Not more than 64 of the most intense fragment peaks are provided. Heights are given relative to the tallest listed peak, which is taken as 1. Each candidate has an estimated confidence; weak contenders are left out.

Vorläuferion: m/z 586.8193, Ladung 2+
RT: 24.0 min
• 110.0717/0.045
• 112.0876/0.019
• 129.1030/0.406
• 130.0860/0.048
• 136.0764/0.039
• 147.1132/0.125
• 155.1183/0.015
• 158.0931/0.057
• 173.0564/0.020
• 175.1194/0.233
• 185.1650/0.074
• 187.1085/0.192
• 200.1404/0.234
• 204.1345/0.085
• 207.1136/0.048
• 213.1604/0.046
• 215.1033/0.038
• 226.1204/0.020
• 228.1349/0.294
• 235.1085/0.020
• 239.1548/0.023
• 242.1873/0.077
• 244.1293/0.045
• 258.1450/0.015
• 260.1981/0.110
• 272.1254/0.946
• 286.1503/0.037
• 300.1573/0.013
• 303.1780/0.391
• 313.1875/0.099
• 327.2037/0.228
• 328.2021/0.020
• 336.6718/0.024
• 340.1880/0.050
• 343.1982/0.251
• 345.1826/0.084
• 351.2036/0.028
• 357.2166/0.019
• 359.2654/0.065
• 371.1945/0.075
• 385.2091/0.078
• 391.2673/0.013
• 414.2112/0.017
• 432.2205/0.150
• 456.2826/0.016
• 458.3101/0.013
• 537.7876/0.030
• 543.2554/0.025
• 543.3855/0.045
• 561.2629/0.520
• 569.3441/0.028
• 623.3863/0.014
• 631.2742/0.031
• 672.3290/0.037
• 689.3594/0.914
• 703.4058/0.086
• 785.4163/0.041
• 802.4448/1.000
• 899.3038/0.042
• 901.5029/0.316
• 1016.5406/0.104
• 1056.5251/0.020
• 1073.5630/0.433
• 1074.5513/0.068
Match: VGDVLKEEQR [99%]
Modifications: none
Theoretical neutral mass: 1171.6197 Da
Precursor error: +3.7 ppm
Explained intensity: 77%
Bonds covered: 9 of 9
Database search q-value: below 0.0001
Protein match: Polyribonucleotide nucleotidyltransferase (pnp, A0A0B7H0R7)
Order not fixed by the main ion series: none
Matched peaks: y1 175.1194, y2 303.1780, y3 432.2205, y4 561.2629, y5 689.3594, y5^2 345.1826, y6 802.4448, y7 901.5029, y8 1016.5406, y9 1073.5630, b3 272.1254, b4 371.1945, y1-NH3 158.0931, y2-NH3 286.1503, y3-H2O 414.2112, y4-H2O 543.2554, y5-NH3 672.3290, y5-NH3^2 336.6718, y6-NH3 785.4163, y9-NH3 1056.5251, a2 129.1030, a3 244.1293, a4 343.1982, int GD 173.0564, int VL-CO 185.1650, int DV-CO 187.1085, int VL 213.1604, int DV 215.1033, int LK 242.1873, int KE 258.1450, int GDVL 385.2091, int DVLK 456.2826, imm(R-NH3) 112.0876

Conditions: The sample was digested using trypsin. Measurements were performed with Q Exactive as the instrument.